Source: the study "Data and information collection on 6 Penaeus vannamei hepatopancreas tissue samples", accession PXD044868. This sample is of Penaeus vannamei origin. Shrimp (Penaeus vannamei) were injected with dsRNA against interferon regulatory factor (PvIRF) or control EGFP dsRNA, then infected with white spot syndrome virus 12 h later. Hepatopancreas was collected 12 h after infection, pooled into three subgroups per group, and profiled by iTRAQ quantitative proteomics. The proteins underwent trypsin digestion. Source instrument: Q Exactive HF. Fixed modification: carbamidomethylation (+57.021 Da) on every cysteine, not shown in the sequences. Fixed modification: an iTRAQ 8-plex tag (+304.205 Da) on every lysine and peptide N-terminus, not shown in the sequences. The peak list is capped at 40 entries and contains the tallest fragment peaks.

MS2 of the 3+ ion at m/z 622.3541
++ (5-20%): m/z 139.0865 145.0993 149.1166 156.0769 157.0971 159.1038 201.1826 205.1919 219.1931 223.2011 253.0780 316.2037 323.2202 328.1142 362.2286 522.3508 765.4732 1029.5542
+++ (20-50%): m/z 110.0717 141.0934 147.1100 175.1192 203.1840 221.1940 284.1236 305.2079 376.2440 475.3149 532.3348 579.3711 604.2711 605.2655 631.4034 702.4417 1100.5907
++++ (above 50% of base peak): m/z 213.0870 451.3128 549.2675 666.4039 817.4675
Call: AVGVADPDAVSGAK (confident, 99%)
Mods: only the fixed ones; Molecular formula: C67[13C]14H137N21[15N]2O26; Monoisotopic mass: 1864.0516 Da; Error: -5.9 ppm; Explained intensity: 55%; Cleavages seen: 12 of 13; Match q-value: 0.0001; Neutral mass: 1864.040 Da; Peptide ends: one end was not made by the enzyme; Order not fixed by the main ion series: P7-D8
Matched peaks:
y1: 451.3128
y2: 522.3508
y3: 579.3711
y4: 666.4039
y5: 765.4732
b1: 376.2440
b2: 475.3149
b3: 532.3348
b4: 631.4034
b5: 702.4417
b6: 817.4675
b8: 1029.5542
b9: 1100.5907
internal-VG: 157.0971
internal-DP: 213.0870
internal-ADP: 284.1236
internal-DPD: 328.1142
tag ion: 305.2079